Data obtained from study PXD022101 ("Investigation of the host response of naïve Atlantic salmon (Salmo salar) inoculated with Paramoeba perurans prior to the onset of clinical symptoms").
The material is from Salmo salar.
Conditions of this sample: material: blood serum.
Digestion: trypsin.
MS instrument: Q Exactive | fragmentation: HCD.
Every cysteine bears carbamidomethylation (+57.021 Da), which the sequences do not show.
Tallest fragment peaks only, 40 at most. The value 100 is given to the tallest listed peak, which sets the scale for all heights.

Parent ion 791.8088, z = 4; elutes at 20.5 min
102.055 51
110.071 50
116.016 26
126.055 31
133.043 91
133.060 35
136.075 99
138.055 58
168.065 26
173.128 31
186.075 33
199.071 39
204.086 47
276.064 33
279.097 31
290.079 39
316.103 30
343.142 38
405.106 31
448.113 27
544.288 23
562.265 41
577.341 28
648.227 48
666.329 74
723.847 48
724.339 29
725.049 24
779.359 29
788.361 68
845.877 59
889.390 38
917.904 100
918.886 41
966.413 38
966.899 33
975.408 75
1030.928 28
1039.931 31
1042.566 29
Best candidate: LSCN[Deamidated]GDYDCEDGSDEDCEPVRKPCGTK (80%)
Measured neutral mass: 3163.206 Da
Assigned peaks:
m/z 102.06: imm E
m/z 133.04: imm C(cam)
m/z 136.08: imm Y
m/z 173.13: a2
m/z 276.06: internal-CN[Deamidated]
m/z 279.10: internal-DY
m/z 290.08: internal-CE
m/z 343.14: b3-H2O
m/z 405.11: internal-DCE
m/z 448.11: internal-CN[Deamidated]GD
m/z 562.27: y5
m/z 648.23: b6
m/z 666.33: y11 2+
m/z 723.85: y12 2+
m/z 779.36: y13-H2O 2+
m/z 788.36: y13 2+
m/z 845.88: y14 2+
m/z 889.39: y15 2+
m/z 917.90: y16 2+
m/z 966.41: y17-H2O 2+
m/z 966.90: y17-NH3 2+
m/z 975.41: y17 2+
m/z 1030.93: y18-H2O 2+
m/z 1039.93: y18 2+
m/z 1042.57: y9